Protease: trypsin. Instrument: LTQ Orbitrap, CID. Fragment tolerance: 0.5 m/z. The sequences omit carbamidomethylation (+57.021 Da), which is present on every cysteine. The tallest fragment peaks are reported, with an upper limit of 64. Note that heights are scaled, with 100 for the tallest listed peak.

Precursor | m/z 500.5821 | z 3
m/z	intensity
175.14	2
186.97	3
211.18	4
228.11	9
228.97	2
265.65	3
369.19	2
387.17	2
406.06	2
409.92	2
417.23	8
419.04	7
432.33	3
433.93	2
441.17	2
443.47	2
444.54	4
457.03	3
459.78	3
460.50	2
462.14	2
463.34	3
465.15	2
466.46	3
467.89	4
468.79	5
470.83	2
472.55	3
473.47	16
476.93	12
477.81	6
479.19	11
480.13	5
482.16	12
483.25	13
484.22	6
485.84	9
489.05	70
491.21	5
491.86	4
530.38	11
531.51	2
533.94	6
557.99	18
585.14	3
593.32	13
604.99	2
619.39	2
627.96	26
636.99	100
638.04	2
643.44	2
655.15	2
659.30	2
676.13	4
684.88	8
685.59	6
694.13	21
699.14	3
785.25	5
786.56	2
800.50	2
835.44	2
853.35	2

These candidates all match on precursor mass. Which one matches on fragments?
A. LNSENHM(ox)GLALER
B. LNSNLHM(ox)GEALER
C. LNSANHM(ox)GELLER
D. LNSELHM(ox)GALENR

C - LNSANHM(ox)GELLER. b and y ions matched: 8 for A, 7 for B, 12 for C and 9 for D.

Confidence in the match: 98%
Annotated peaks:
417.23: y3 +LER
530.38: y4 +L
659.30: y5 +E
432.33: y7^2 +M(ox)G
557.99: y9^2 +NH
593.32: y10^2 +A
636.99: y11^2 +S
694.13: y12^2 +N
228.11: b2 +LN
485.84: b9^2
627.96: y11-H2O^2
211.18: b2-NH3
482.16: b5-H2O
483.25: b5-NH3
476.93: b9-H2O^2
531.51: y4 M+1